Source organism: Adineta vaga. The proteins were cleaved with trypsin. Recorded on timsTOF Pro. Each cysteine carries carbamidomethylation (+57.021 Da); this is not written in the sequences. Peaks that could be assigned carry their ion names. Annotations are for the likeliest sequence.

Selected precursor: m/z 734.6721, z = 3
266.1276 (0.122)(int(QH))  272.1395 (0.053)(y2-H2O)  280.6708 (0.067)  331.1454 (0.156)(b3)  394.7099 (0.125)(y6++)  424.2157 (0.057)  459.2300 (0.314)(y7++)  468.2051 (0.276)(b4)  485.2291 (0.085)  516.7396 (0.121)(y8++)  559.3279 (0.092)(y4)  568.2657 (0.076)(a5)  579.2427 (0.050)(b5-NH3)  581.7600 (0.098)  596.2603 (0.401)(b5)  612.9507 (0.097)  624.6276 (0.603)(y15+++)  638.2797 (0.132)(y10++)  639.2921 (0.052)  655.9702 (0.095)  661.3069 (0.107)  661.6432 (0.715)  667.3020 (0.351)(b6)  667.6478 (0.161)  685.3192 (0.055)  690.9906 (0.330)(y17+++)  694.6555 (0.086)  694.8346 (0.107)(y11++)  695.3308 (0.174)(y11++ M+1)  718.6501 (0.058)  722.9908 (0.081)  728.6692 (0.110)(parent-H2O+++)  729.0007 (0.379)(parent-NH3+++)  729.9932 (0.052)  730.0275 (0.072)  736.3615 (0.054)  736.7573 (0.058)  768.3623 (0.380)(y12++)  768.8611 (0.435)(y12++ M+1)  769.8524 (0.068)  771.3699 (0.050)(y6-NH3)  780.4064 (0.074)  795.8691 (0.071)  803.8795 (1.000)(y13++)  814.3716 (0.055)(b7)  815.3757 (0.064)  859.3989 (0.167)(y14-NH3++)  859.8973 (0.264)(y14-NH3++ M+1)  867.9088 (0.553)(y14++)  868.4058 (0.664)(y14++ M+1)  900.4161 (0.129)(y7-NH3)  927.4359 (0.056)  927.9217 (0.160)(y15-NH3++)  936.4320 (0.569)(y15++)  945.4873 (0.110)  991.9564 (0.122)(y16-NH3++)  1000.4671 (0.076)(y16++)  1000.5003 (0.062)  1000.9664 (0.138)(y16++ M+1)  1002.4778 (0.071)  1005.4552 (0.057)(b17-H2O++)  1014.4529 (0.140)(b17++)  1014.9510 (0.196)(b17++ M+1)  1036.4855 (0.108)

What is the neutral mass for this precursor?
2200.994 Da, calculated as (m/z − 1.00728) × 3.

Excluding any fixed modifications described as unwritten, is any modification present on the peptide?
No, nothing to report.

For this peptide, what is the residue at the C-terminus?
Arginine [R].

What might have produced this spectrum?
MAQHQAFLNEDENDRLDR - 99%